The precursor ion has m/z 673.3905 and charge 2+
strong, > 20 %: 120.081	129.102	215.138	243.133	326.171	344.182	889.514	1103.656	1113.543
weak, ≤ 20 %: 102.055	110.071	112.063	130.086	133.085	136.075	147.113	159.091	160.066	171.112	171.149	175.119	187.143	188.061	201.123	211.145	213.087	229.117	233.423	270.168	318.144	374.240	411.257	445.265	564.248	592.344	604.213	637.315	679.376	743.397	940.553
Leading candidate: IETLPLSFANLK
Match confidence: confident, 99%
PTMs: none | Elemental formula: C63H104N14O18 | Precursor error: +0.8 ppm | Matched intensity: 71% | Bond coverage: 7 of 11 | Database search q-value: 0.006 | Neutral mass: 1344.766 Da | Order not shown by the fragments: I1-E2, P5-L6, F8-A9, N10-L11
Fragment matches:
102.06 immonium E
120.08 immonium F
129.10 y1-H2O
130.09 y1-NH3
147.11 y1
201.12 int LS
211.15 int LP
215.14 a2
243.13 b2
326.17 b3-H2O
344.18 b3
374.24 y3
411.26 int LPLS
445.27 y8^2
592.34 y5
679.38 y6
889.51 y8
1103.66 y10

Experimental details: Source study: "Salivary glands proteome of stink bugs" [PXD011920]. Experimental condition: material: salivary glands (mature females); extract: soluble protein, trypsin digest. Digestion of the proteins employed trypsin. The instrument in this experiment was Q Exactive Plus.